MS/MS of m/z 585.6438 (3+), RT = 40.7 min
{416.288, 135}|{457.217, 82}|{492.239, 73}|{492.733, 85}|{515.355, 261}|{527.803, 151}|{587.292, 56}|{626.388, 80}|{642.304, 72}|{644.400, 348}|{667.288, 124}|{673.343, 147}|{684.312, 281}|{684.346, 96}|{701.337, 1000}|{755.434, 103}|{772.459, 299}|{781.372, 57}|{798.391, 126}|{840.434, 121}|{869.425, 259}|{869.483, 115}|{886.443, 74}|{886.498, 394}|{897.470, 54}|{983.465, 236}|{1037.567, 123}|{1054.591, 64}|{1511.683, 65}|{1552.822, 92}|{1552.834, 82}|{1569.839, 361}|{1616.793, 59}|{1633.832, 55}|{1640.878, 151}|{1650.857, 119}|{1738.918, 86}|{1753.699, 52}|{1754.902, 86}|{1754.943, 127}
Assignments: 416.288 is y4, 515.355 is y5 +V, 644.400 is y6 +E, 772.459 is y7 +Q, 886.498 is y8 +N, 1054.591 is y10 +PA, 527.803 is y10++, 1569.839 is y14, 1640.878 is y15 +A, 457.217 is b4, 701.337 is b6 +PF, 798.391 is b7 +P, 869.425 is b8 +A, 983.465 is b9 +N, 492.239 is b9++, 626.388 is y6-H2O, 755.434 is y7-NH3, 869.483 is y8-NH3, 1037.567 is y10-NH3, 1552.822 is y14-NH3, 684.312 is b6-NH3, 781.372 is b7-NH3, 673.343 is a6
Plausible peptides:
* NADRPFPANQEVGVLK, confident, 99%
Molecular formula: C77H123N23O24
Calculated mass: 1753.9111 Da
Matched intensity: 78%
Bond coverage: 10 of 15
Measured neutral mass: 1753.910 Da

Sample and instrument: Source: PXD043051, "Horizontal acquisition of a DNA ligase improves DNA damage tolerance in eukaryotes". The sample comes from Adineta vaga. Experimental condition: material: whole animal soluble protein extract. The peptides result from digestion with trypsin. Instrument | timsTOF Pro.